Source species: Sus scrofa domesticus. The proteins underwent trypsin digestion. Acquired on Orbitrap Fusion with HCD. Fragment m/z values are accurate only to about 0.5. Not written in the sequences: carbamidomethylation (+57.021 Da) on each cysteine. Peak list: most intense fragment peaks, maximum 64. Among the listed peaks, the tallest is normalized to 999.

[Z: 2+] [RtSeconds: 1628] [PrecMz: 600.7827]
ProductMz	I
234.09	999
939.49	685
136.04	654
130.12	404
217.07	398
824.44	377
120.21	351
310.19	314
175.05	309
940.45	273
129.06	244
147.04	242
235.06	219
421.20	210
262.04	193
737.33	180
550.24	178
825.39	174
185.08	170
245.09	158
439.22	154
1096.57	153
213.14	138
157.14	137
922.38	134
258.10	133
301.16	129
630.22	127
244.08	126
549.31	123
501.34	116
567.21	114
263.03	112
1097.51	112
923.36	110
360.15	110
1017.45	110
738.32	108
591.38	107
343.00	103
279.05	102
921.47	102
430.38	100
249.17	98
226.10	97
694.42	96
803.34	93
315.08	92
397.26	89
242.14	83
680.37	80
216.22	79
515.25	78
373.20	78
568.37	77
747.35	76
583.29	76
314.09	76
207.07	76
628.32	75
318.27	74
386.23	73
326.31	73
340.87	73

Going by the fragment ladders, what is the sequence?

Precursor: m/z 600.7827; charge: 2+; neutral mass: 1199.551 Da.

From a start of water plus a proton (19.018), the y ions read from the C-terminal end:
y1 147.04: +128.02 = K/Q
y2 310.19: +163.15 = Y
y3 439.22: +129.03 = E
y4 567.21: +127.99 = K/Q
y5 680.37: +113.16 = L/I
y6 737.33: +56.96 = G
y7 824.44: +87.11 = S
y8 939.49: +115.05 = D
MH+ - last y ion: 261.07 = possibly C(+57.02) + T, or F + N, or M(+15.99) + N

These steps get as far as (261.07 Da)DSGL(K/Q)EY(K/Q), leaving the gaps open. Mass does not tell L from I, so L stands for either.

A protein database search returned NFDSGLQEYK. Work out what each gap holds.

- NF: calculated 261.111, observed 261.07
Total: 1199.546 Da calculated, 1199.551 Da from the precursor.

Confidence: confident, 99%
Identified fragments: y1 (147.04) | y2 (310.19) | y3 (439.22) | y4 (567.21) | y5 (680.37) | y5^2 (340.87) | y6 (737.33) | y7 (824.44) | y8 (939.49) | b2 (262.04) | y1-H2O (129.06) | y1-NH3 (130.12) | y3-H2O (421.20) | y4-H2O (549.31) | y4-NH3 (550.24) | y8-H2O (921.47) | y8-NH3 (922.38) | b2-H2O (244.08) | b2-NH3 (245.09) | b3-NH3 (360.15) | a2 (234.09) | imm(F) (120.21) | imm(Y) (136.04) | y6 isotope (738.32) | y7 isotope (825.39) | y8 isotope (940.45)